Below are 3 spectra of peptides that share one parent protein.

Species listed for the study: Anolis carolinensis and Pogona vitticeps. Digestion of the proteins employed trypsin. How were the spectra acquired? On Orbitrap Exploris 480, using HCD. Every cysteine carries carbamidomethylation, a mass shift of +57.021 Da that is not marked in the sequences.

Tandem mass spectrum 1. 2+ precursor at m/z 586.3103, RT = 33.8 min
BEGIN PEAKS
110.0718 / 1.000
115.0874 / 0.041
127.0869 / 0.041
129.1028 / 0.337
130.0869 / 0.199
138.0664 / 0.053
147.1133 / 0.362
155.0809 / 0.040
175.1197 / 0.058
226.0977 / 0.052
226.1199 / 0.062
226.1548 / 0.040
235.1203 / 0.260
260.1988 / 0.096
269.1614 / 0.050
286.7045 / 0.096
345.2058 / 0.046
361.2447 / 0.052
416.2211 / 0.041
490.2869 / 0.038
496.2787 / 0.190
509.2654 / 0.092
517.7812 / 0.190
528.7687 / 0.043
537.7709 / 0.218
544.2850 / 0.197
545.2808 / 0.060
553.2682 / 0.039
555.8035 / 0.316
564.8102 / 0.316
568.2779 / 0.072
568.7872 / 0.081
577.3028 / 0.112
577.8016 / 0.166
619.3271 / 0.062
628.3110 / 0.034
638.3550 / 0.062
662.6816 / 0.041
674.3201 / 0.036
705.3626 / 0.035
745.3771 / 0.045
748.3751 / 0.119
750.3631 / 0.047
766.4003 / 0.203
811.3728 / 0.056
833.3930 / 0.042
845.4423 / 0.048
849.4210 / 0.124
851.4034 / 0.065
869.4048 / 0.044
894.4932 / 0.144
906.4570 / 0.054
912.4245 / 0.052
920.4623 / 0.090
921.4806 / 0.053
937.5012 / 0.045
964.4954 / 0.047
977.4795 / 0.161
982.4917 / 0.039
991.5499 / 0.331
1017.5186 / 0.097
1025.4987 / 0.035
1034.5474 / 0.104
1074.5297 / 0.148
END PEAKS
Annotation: 147.1133 [y1], 260.1988 [y2], 361.2447 [y3], 490.2869 [y4], 619.3271 [y5], 766.4003 [y6], 937.5012 [y7], 1034.5474 [y8], 517.7812 [y8^2+], 235.1203 [b2], 811.3728 [b6], 912.4245 [b7], 1025.4987 [b8], 129.1028 [y1-18], 130.0869 [y1-17], 748.3751 [y6-18], 920.4623 [y7-17], 1017.5186 [y8-17], 509.2654 [y8-17^2+], 577.3028 [prec-18^2+], 577.8016 [prec-17^2+], 269.1614 [PK[Carbamyl] internal], 674.3201 [PK[Carbamyl]FEE internal], 110.0718 [imm(H)]
What it could be:
  HPK[Carbamyl]FEETLK, probability 0.90

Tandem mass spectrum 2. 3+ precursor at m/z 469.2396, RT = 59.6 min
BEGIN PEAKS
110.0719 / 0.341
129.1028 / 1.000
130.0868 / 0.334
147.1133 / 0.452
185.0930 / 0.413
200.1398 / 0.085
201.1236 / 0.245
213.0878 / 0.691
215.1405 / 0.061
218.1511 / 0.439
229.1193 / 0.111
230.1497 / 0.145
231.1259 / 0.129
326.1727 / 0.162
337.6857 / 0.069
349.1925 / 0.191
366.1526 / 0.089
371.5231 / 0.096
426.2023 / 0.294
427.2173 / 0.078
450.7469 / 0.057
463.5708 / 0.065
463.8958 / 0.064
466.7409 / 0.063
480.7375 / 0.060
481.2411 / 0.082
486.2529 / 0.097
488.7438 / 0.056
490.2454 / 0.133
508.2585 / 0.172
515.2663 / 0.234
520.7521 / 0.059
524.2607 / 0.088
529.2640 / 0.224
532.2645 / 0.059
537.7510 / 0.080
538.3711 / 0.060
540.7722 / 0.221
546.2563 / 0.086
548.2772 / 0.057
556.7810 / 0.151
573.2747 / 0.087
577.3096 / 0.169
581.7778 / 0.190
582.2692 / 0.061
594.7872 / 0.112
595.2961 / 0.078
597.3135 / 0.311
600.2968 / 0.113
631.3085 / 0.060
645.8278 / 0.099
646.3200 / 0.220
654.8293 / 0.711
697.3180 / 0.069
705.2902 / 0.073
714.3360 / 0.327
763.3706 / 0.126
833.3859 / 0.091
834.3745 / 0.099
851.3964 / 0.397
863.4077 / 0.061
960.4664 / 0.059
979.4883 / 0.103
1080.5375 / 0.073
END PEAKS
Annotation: 147.1133 [y1], 218.1511 [y2], 349.1925 [y3], 486.2529 [y4], 600.2968 [y5], 714.3360 [y6], 851.3964 [y7], 426.2023 [y7^2+], 979.4883 [y8], 490.2454 [y8^2+], 1080.5375 [y9], 540.7722 [y9^2+], 597.3135 [y10^2+], 654.8293 [y11^2+], 213.0878 [b2], 326.1727 [b3], 427.2173 [b4], 529.2640 [b9^2+], 594.7872 [b10^2+], 129.1028 [y1-18], 130.0868 [y1-17], 200.1398 [y2-18], 201.1236 [y2-17], 697.3180 [y6-17], 834.3745 [y7-17], 532.2645 [y9-17^2+], 645.8278 [y11-18^2+], 646.3200 [y11-17^2+], 337.6857 [b6-18^2+], 520.7521 [b9-17^2+], 185.0930 [a2], 463.5708 [prec-17^3+], 215.1405 [LT internal], 229.1193 [DL internal], 230.1497 [TK internal], 366.1526 [HNN internal], 110.0719 [imm(H)]
What it could be:
  PDLTKHNNHMAK, probability 0.99

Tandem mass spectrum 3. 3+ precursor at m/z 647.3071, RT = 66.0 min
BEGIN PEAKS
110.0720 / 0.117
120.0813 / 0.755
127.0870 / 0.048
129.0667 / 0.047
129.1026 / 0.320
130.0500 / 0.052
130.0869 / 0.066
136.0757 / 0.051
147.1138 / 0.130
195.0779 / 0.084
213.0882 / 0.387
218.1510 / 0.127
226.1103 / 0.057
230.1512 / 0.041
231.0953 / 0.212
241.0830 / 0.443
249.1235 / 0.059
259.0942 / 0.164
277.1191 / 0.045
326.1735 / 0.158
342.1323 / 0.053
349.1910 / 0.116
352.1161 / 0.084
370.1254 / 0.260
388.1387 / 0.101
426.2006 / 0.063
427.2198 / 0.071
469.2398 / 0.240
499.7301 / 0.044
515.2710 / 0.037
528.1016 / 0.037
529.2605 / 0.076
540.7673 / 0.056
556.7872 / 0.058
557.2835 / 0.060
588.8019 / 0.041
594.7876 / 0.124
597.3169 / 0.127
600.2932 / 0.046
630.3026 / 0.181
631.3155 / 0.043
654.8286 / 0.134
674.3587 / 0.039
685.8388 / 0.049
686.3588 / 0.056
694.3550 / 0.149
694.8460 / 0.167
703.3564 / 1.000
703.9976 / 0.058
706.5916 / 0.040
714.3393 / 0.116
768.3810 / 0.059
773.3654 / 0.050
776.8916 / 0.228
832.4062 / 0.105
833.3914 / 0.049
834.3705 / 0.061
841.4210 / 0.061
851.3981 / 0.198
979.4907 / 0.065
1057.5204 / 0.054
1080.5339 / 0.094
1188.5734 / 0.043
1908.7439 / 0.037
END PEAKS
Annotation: 147.1138 [y1], 218.1510 [y2], 349.1910 [y3], 600.2932 [y5], 714.3393 [y6], 851.3981 [y7], 426.2006 [y7^2+], 979.4907 [y8], 1080.5339 [y9], 540.7673 [y9^2+], 597.3169 [y10^2+], 654.8286 [y11^2+], 703.3564 [y12^2+], 776.8916 [y13^2+], 841.4210 [y14^2+], 259.0942 [b2], 388.1387 [b3], 129.1026 [y1-18], 130.0869 [y1-17], 834.3705 [y7-17], 588.8019 [y10-17^2+], 694.3550 [y12-18^2+], 694.8460 [y12-17^2+], 768.3810 [y13-17^2+], 832.4062 [y14-18^2+], 241.0830 [b2-18], 370.1254 [b3-18], 231.0953 [a2], 213.0882 [PD internal], 230.1512 [TK internal], 249.1235 [EF-28 internal], 277.1191 [EF internal], 326.1735 [PDL internal], 427.2198 [PDLT internal], 110.0720 [imm(H)], 120.0813 [imm(F)]
What it could be:
  EEEFPDLTKHNNHMAK, probability 0.99

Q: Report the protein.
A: Creatine kinase M-type (CKM, A0A6J0T6F6, Pogona vitticeps).

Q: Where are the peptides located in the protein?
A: EEEFPDLTKHNNHMAK (17-32), PDLTKHNNHMAK (21-32), HPKFEETLK (305-313).

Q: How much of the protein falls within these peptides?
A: Coverage: 25 of 381 residues, 7%.